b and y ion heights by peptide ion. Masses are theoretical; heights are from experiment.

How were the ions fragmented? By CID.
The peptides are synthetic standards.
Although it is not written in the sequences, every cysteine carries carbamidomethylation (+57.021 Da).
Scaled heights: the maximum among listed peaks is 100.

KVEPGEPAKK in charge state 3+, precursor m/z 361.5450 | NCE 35
- 114.589=1 (b2 2+)
- 138.108=2 (y2 2+)
- 147.113=23 (y1)
- 222.152=69 (y4 2+)
- 228.171=11 (b2)
- 256.147=6 (b5 2+)
- 275.208=5 (y2)
- 286.674=3 (y5 2+)
- 315.184=20 (y6 2+)
- 346.245=52 (y3)
- 357.213=71 (b3)
- 369.195=5 (b7 2+)
- 404.714=8 (b8 2+)
- 428.232=40 (y8 2+)
- 443.298=100 (y4)
- 468.761=24 (b9 2+)
- 477.766=60 (y9 2+)
- 511.287=21 (b5)
- 572.340=1 (y5)
- 629.362=6 (y6)
- 640.330=23 (b6)
- 726.414=3 (y7)
- 808.420=1 (b8)

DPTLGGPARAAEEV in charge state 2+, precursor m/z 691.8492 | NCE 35
- 213.087=1 (b2)
- 247.129=4 (y2)
- 314.135=8 (b3)
- 373.196=1 (y7 2+)
- 376.171=4 (y3)
- 427.219=12 (b4)
- 433.230=1 (b9 2+)
- 447.209=3 (y4)
- 450.233=1 (y9 2+)
- 468.749=1 (b10 2+)
- 484.240=16 (b5)
- 504.267=8 (b11 2+)
- 518.246=7 (y5)
- 535.285=2 (y11 2+)
- 541.262=15 (b6)
- 568.788=27 (b12 2+)
- 585.809=5 (y12 2+)
- 633.310=100 (b13 2+)
- 638.314=2 (b7)
- 674.347=17 (y6)
- 709.352=6 (b8)
- 745.384=1 (y7)
- 842.437=20 (y8)
- 865.453=14 (b9)
- 899.458=28 (y9)
- 936.490=10 (b10)
- 956.480=88 (y10)
- 1007.527=28 (b11)
- 1069.564=11 (y11)
- 1136.569=30 (b12)
- 1170.611=2 (y12)
- 1265.612=2 (b13)
- 1267.664=1 (y13)

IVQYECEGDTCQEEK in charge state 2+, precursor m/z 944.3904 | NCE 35
- 276.155=2 (y2)
- 341.218=15 (b3)
- 405.198=8 (y3)
- 455.185=1 (y7 2+)
- 504.282=9 (b4)
- 533.257=10 (y4)
- 548.217=1 (y9 2+)
- 628.232=8 (y10 2+)
- 633.324=20 (b5)
- 693.287=37 (y5)
- 774.285=8 (y12 2+)
- 793.355=14 (b6)
- 794.335=59 (y6)
- 838.314=100 (y13 2+)
- 887.848=7 (y14 2+)
- 909.362=29 (y7)
- 922.398=35 (b7)
- 966.383=100 (y8)
- 979.419=9 (b8)
- 1094.446=25 (b9)
- 1095.426=53 (y9)
- 1195.494=18 (b10)
- 1255.457=96 (y10)
- 1355.524=8 (b11)
- 1384.499=54 (y11)
- 1483.583=11 (b12)
- 1547.562=64 (y12)
- 1612.625=13 (b13)
- 1675.621=6 (y13)
- 1741.668=13 (b14)
- 1774.689=1 (y14)

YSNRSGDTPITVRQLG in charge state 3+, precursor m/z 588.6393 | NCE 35
- 189.123=1 (y2)
- 237.145=1 (y4 2+)
- 251.103=2 (b2)
- 261.127=2 (b4 2+)
- 286.679=2 (y5 2+)
- 317.182=2 (y3)
- 333.154=1 (b6 2+)
- 337.203=6 (y6 2+)
- 365.146=1 (b3)
- 390.667=8 (b7 2+)
- 393.745=1 (y7 2+)
- 441.191=16 (b8 2+)
- 442.272=50 (y8 2+)
- 473.283=23 (y4)
- 489.717=17 (b9 2+)
- 492.795=12 (y9 2+)
- 521.247=5 (b4)
- 546.259=32 (b10 2+)
- 572.352=27 (y5)
- 596.783=5 (b11 2+)
- 608.279=1 (b5)
- 622.336=2 (y12 2+)
- 646.318=9 (b12 2+)
- 665.300=3 (b6)
- 673.399=67 (y6)
- 724.368=16 (b13 2+)
- 757.408=8 (y14 2+)
- 780.327=18 (b7)
- 786.483=16 (y7)
- 788.397=100 (b14 2+)
- 844.939=2 (b15 2+)
- 881.375=48 (b8)
- 883.536=19 (y8)
- 978.428=1 (b9)
- 984.584=1 (y9)
- 1091.512=3 (b10)
- 1192.559=1 (b11)
- 1243.664=1 (y12)

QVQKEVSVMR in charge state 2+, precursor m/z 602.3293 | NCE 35
- 175.119=7 (y1)
- 228.134=11 (b2)
- 296.168=2 (y5 2+)
- 306.159=12 (y2)
- 307.169=1 (b5 2+)
- 356.193=9 (b3)
- 400.219=5 (b7 2+)
- 405.228=14 (y3)
- 424.737=14 (y7 2+)
- 484.288=9 (b4)
- 488.766=29 (y8 2+)
- 492.260=59 (y4)
- 538.300=24 (y9 2+)
- 591.328=70 (y5)
- 613.330=8 (b5)
- 712.399=11 (b6)
- 720.371=100 (y6)
- 799.431=4 (b7)
- 848.466=49 (y7)
- 898.499=4 (b8)
- 976.524=61 (y8)
- 1029.540=10 (b9)
- 1075.593=11 (y9)

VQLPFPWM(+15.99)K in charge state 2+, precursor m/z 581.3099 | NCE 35
- 228.134=36 (b2)
- 289.144=1 (y4 2+)
- 294.148=2 (y2)
- 341.218=35 (b3)
- 362.678=1 (y5 2+)
- 411.204=1 (y6 2+)
- 438.271=1 (b4)
- 467.746=7 (y7 2+)
- 480.228=1 (y3)
- 531.776=2 (y8 2+)
- 577.280=1 (y4)
- 585.340=1 (b5)
- 682.392=1 (b6)
- 724.349=2 (y5)
- 821.401=100 (y6)
- 868.472=1 (b7)
- 934.486=41 (y7)
- 1015.507=3 (b8)
- 1062.544=1 (y8)

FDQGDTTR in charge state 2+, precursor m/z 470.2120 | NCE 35
- 175.119=16 (y1)
- 263.103=51 (b2)
- 275.135=3 (y5 2+)
- 276.167=17 (y2)
- 339.164=44 (y6 2+)
- 377.214=44 (y3)
- 391.161=32 (b3)
- 396.678=14 (y7 2+)
- 448.183=35 (b4)
- 492.241=16 (y4)
- 549.263=98 (y5)
- 563.210=12 (b5)
- 664.257=7 (b6)
- 677.321=100 (y6)
- 765.305=9 (b7)
- 792.348=27 (y7)

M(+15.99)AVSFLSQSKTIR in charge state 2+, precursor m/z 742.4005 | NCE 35
- 219.080=11 (b2)
- 288.203=12 (y2)
- 318.148=34 (b3)
- 366.722=1 (y6 2+)
- 389.251=31 (y3)
- 405.180=8 (b4)
- 410.238=1 (y7 2+)
- 517.346=10 (y4)
- 540.314=12 (y9 2+)
- 548.279=8 (b10 2+)
- 552.249=12 (b5)
- 583.830=36 (y10 2+)
- 604.378=36 (y5)
- 633.364=40 (y11 2+)
- 655.345=7 (b12 2+)
- 665.333=14 (b6)
- 668.883=14 (y12 2+)
- 732.436=78 (y6)
- 752.365=3 (b7)
- 819.468=100 (y7)
- 880.423=8 (b8)
- 932.552=60 (y8)
- 967.455=3 (b9)
- 1079.621=39 (y9)
- 1095.550=8 (b10)
- 1166.653=98 (y10)
- 1196.598=3 (b11)
- 1265.721=11 (y11)
- 1309.682=8 (b12)
- 1336.758=1 (y12)

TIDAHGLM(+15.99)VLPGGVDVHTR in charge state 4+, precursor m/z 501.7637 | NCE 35
- 171.436=1 (y4 3+)
- 175.119=1 (y1)
- 207.116=1 (y3 2+)
- 215.139=7 (b2)
- 256.651=3 (y4 2+)
- 276.167=1 (y2)
- 298.145=1 (b6 2+)
- 313.167=10 (y9 3+)
- 314.164=1 (y5 2+)
- 330.166=1 (b3)
- 350.861=1 (y10 3+)
- 354.687=1 (b7 2+)
- 363.698=1 (y6 2+)
- 392.209=1 (y7 2+)
- 401.203=1 (b4)
- 413.226=3 (y3)
- 428.205=3 (b8 2+)
- 432.896=1 (y12 3+)
- 469.246=100 (y9 2+)
- 477.739=12 (b9 2+)
- 489.598=2 (y14 3+)
- 512.294=2 (y4)
- 525.788=13 (y10 2+)
- 534.281=28 (b10 2+)
- 535.284=6 (y15 3+)
- 538.262=1 (b5)
- 558.963=2 (y16 3+)
- 575.322=4 (y11 2+)
- 582.808=2 (b11 2+)
- 595.283=1 (b6)
- 611.318=1 (b12 2+)
- 627.321=2 (y5)
- 635.000=4 (y18 3+)
- 639.829=1 (b13 2+)
- 648.840=1 (y12 2+)
- 689.363=1 (b14 2+)
- 705.382=1 (y13 2+)
- 708.367=1 (b7)
- 726.389=1 (y6)
- 733.893=1 (y14 2+)
- 746.877=1 (b15 2+)
- 783.411=1 (y7)
- 796.411=1 (b16 2+)
- 802.422=1 (y15 2+)
- 840.432=1 (y8)
- 855.403=1 (b8)
- 915.464=1 (b18 2+)
- 937.485=5 (y9)
- 954.471=7 (b9)
- 1050.569=1 (y10)
- 1067.555=2 (b10)
- 1164.608=1 (b11)

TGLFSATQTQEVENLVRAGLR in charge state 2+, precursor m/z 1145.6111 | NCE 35
- 345.224=7 (y3)
- 416.262=26 (y4)
- 419.229=3 (b4)
- 506.261=3 (b5)
- 563.838=10 (y10 2+)
- 572.363=9 (y5)
- 577.298=7 (b6)
- 628.359=7 (y11 2+)
- 671.431=9 (y6)
- 678.346=7 (b7)
- 692.389=5 (y12 2+)
- 742.913=50 (y13 2+)
- 784.515=13 (y7)
- 806.942=26 (y14 2+)
- 857.466=23 (y15 2+)
- 892.984=36 (y16 2+)
- 898.558=100 (y8)
- 907.452=7 (b9)
- 936.500=28 (y17 2+)
- 973.503=6 (b18 2+)
- 1010.035=21 (y18 2+)
- 1027.601=14 (y9)
- 1035.510=6 (b10)
- 1058.555=4 (b20 2+)
- 1066.577=52 (y19 2+)
- 1126.669=66 (y10)
- 1164.553=7 (b11)
- 1255.712=12 (y11)
- 1263.622=8 (b12)
- 1383.770=10 (y12)
- 1392.664=15 (b13)
- 1484.818=15 (y13)
- 1506.707=4 (b14)
- 1612.877=3 (y14)
- 1619.791=4 (b15)
- 1713.924=5 (y15)
- 1718.859=2 (b16)
- 1784.961=2 (y16)
- 1871.993=2 (y17)
- 1874.961=19 (b17)
- 1945.998=7 (b18)